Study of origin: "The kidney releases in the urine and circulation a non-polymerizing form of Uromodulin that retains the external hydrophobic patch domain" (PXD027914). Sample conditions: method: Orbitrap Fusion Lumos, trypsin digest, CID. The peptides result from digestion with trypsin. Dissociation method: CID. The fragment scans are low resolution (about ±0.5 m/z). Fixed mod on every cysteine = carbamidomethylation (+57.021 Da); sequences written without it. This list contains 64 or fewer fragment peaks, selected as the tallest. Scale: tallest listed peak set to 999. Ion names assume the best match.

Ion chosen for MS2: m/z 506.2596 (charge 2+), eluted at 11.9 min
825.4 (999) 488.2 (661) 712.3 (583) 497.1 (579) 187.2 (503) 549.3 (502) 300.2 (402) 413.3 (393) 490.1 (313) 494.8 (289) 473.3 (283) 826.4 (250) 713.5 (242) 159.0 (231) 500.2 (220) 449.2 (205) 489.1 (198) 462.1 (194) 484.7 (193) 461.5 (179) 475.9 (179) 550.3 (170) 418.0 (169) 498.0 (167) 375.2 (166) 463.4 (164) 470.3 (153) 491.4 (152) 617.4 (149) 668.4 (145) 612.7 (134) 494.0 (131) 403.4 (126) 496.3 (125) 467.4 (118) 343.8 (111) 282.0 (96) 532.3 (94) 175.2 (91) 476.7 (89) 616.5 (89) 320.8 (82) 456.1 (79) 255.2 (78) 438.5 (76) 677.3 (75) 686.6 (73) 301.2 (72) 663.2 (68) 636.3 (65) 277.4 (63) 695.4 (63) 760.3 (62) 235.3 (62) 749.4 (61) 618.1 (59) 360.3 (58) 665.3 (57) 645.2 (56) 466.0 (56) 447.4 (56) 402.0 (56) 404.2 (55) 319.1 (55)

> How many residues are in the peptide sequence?
It has 9 residues.

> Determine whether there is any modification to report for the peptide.
Nope.

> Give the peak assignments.
375.2 y3 +NNK | 462.1 y4 +S | 549.3 y5 +S | 712.3 y6 +Y | 825.4 y7 +L | 413.3 y7++ | 187.2 b2 +SV | 300.2 b3 +L | 695.4 y6-NH3 | 532.3 b5-H2O | 159.0 a2 | 497.1 prec-H2O++ | 713.5 y6 isotope | 826.4 y7 isotope

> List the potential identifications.
SVLYSSNNK
Confidence: high